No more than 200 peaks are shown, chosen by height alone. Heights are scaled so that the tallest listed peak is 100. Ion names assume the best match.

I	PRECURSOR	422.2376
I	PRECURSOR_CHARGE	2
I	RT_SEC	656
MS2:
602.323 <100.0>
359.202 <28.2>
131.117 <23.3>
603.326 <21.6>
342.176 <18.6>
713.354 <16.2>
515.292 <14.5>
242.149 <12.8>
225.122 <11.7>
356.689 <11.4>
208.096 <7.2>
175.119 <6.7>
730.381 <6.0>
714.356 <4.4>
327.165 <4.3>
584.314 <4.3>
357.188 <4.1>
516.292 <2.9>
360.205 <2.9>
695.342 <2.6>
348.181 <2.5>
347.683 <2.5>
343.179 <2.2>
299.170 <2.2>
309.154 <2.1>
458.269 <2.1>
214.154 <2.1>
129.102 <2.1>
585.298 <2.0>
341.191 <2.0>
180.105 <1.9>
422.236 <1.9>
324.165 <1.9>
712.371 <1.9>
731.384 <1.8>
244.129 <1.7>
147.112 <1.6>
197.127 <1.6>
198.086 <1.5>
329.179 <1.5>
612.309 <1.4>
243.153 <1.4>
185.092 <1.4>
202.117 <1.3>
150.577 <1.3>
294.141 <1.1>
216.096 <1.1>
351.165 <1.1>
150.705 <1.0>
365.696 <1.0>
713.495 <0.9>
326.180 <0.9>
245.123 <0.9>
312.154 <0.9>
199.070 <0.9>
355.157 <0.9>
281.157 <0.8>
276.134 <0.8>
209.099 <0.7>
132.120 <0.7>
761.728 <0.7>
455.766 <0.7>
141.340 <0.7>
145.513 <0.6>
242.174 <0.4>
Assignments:
- 602.323: y6
- 359.202: y3
- 603.326: y6+i
- 342.176: y3-NH3
- 713.354: y7-NH3
- 515.292: y5
- 242.149: b2
- 225.122: b2-NH3
- 356.689: y7-H2O(2+)
- 175.119: y1
- 730.381: y7
- 714.356: y7-NH3+i
- 584.314: y6-H2O
- 357.188: y7-H2O(2+)+i
- 516.292: y5+i
- 360.205: y3+i
- 343.179: y3-NH3+i
- 458.269: y4
- 214.154: a2
- 585.298: y6-NH3
- 341.191: y3-H2O
- 422.236: precursor(2+)
- 712.371: y7-H2O
- 731.384: y7+i
- 244.129: internal SGV
- 197.127: internal VP
- 198.086: internal QS-H2O
- 329.179: b3
- 243.153: b2+i
- 185.092: internal PS
- 216.096: internal QS
- 365.696: y7(2+)
- 245.123: y2-NH3
- 312.154: b3-NH3
Peptide candidates:
1) LQSGVPSR: 99%
Modifications: none
Matched intensity: 81%
Backbone bonds with an ion: 6 of 7
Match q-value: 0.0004
Termini: one end was not made by the enzyme

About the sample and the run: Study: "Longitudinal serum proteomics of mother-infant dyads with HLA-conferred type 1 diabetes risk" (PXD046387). organism=Homo sapiens. Experimental condition: material: serum; clinical group: HLA-conferred type 1 diabetes risk; time: time of delivery. Digestion: trypsin. Peptides were fragmented with HCD and the spectra were recorded on Q Exactive HF.